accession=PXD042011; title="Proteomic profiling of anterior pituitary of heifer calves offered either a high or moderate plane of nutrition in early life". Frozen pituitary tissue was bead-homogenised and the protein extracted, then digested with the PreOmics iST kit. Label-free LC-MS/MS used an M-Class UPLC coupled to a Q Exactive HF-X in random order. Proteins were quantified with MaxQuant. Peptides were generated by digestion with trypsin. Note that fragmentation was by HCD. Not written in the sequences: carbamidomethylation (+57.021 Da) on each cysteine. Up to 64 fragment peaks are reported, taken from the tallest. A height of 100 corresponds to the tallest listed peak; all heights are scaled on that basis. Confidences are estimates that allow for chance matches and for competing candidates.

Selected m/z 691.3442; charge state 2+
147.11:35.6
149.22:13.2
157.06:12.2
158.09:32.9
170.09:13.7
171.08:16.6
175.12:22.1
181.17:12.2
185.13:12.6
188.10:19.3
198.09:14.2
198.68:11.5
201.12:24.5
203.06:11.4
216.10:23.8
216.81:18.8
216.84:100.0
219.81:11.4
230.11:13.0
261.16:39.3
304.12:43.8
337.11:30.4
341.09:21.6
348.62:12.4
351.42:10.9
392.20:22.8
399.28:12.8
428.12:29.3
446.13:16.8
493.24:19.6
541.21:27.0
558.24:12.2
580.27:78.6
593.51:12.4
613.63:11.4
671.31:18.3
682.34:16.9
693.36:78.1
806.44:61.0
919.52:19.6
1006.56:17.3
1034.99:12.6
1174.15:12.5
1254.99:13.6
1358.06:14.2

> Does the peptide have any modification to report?
No.

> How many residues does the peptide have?
The peptide is 12 residues long.

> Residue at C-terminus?
Lysine [K].

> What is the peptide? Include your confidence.
QSCSLLISTMNK
Confidence: very high, 99%

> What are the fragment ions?
y5 580.27
y6 693.36
y7 806.44
y2 261.16
y1 147.11
int SL 201.12
b2 216.10
y3 392.20
y4 493.24
a2 188.10
b6-H2O 671.31
y9 1006.56
p-H2O^2+ 682.34
b4-NH3 446.13
b2-H2O 198.09
b5-H2O 558.24